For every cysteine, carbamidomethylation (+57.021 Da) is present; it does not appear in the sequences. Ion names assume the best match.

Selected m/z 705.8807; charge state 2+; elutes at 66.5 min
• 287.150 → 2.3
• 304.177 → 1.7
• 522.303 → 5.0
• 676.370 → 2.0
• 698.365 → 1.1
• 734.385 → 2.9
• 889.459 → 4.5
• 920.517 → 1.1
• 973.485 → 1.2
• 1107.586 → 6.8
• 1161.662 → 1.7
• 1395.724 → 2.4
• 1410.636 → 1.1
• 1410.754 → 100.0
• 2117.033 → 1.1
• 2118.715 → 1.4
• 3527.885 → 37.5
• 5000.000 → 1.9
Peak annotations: y4 522.303, y6 +PD 734.385, y9 +PYI 1107.586, b2 +FR 304.177, b7 889.459, b2-NH3 287.150, p 1410.754
Leading candidate: FRPYIPDFSLR
How sure: very likely
Other candidates: none in contention
Mods: none
Formula: C68H99N17O16
Theoretical neutral mass: 1409.7456 Da
Explained intensity: 70%
Bond coverage: 3 of 10
Protein: Metal transporter CNNM2 (EDS130_LOCUS26855, A0A813SXC0)
Protein positions: 677-687
Order taken from the database: F1-R2, P3-I5, P6-D7, F8-R11

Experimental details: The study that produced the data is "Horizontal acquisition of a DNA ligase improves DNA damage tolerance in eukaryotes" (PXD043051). The origin of the sample is Adineta vaga. The sample: material: whole animal soluble protein extract. The peptides result from digestion with trypsin. Data acquired on timsTOF Pro.